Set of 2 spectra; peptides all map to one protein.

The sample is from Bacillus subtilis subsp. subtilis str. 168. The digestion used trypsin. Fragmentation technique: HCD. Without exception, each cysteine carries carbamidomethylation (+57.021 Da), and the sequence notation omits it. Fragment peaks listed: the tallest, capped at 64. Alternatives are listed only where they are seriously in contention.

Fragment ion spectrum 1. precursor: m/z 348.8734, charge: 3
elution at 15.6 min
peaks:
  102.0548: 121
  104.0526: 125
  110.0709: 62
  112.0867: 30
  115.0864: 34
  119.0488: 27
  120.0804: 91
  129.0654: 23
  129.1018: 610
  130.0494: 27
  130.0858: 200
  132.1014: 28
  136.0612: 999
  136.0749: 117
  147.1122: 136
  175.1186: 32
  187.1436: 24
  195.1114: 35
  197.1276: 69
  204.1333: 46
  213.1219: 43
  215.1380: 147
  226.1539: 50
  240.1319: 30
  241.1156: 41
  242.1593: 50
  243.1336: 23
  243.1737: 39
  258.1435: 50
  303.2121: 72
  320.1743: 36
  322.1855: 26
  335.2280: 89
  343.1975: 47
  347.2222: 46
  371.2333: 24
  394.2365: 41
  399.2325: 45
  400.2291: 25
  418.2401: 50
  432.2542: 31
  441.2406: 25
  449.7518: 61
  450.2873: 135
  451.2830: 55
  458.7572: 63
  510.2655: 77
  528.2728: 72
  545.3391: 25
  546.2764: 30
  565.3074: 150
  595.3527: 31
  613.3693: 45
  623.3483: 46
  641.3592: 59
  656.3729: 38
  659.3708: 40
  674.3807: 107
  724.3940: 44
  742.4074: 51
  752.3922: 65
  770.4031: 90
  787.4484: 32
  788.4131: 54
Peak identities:
| m/z | ion |
|---|---|
| 129.1018 | y1-H2O |
| 130.0858 | y1-NH3 |
| 147.1122 | y1 |
| 102.0548 | imm E |
| 674.3807 | y5 |
| 458.7572 | y7^2+ |
| 449.7518 | b7^2+ |
| 258.1435 | b2 |
| 343.1975 | parent-NH3^3+ |
| 241.1156 | b2-NH3 |
| 394.2365 | y6^2+ |
| 656.3729 | b5 |
| 320.1743 | b5-NH3^2+ |
| 240.1319 | b2-H2O |
| 112.0867 | imm R-NH3 |
| 545.3391 | y4 |
| 441.2406 | b7-NH3^2+ |
Rank 1: KELERLEK, probability 99%

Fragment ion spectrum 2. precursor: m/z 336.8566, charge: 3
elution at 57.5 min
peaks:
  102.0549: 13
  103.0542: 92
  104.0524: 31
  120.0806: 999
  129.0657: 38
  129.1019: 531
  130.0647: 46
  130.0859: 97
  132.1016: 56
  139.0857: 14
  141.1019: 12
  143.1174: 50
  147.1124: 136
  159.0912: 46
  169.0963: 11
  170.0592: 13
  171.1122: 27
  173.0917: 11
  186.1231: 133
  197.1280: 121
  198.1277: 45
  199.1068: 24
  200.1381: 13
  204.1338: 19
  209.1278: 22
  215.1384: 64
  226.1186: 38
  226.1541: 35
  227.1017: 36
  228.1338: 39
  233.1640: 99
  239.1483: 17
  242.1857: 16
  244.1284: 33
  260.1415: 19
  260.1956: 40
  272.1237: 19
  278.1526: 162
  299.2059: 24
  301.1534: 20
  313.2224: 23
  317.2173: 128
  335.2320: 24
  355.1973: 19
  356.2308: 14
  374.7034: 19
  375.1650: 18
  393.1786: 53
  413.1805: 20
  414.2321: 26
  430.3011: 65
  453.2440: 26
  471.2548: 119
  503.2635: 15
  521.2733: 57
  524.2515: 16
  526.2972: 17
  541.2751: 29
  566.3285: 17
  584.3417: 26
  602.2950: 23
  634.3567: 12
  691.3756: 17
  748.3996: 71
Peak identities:
| m/z | ion |
|---|---|
| 120.0806 | imm F |
| 129.1019 | y1-H2O |
| 278.1526 | y2 |
| 147.1124 | y1 |
| 233.1640 | a2 |
| 130.0859 | y1-NH3 |
| 748.3996 | y7 |
| 521.2733 | y4 |
| 393.1786 | y3 |
| 143.1174 | int. LG-CO |
| 228.1338 | int. LGG |
| 244.1284 | int. KD |
| 104.0524 | imm M |
| 171.1122 | int. LG |
| 414.2321 | int. GIKD |
| 299.2059 | int. GIK |
| 260.1415 | y2-H2O |
| 374.7034 | y7^2+ |
| 375.1650 | y3-H2O |
| 691.3756 | y6 |
| 242.1857 | int. IK |
| 503.2635 | y4-H2O |
| 356.2308 | int. GGIK |
| 634.3567 | y5 |
Rank 1: FLGGIKDMK, probability 99%

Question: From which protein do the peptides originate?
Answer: Small ribosomal subunit protein uS2 (rpsB, P21464).

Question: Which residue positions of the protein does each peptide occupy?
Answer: KELERLEK (139-146), FLGGIKDMK (147-155).

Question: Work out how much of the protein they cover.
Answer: Coverage 7% (17/246 residues).